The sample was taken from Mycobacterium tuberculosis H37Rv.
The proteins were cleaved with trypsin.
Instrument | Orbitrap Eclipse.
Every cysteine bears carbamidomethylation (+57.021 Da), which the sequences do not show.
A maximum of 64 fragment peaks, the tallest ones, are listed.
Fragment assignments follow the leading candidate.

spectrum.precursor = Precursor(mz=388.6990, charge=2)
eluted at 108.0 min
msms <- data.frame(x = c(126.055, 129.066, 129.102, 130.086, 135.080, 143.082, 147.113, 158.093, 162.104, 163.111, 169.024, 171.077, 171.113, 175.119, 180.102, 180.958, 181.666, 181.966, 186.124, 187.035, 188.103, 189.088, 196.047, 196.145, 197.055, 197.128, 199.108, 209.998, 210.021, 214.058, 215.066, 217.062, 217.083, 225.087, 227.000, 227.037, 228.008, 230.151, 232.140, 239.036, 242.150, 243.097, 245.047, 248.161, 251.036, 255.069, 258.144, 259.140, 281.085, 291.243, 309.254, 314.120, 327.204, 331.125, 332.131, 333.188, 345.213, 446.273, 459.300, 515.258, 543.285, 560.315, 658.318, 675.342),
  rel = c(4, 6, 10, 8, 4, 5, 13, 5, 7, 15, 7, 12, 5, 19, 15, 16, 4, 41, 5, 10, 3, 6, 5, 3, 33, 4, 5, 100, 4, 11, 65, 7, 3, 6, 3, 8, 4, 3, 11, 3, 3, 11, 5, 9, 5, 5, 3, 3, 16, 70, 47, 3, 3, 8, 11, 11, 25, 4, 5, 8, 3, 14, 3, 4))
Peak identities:
175.119 y1
333.188 y3
446.273 y4
560.315 y5
675.342 y6
217.083 b2
331.125 b3
158.093 y1-NH3
259.140 y2-NH3
543.285 y5-NH3
658.318 y6-NH3
189.088 a2
Ranking:
- TDNLGTR (confidence 0.90)
Mods: none
Elemental formula: C30H53N11O13
Calculated monoisotopic mass: 775.3824 Da
Precursor mass error: +1.3 ppm
Matched intensity: 11%
Cleavages seen: 5 of 6
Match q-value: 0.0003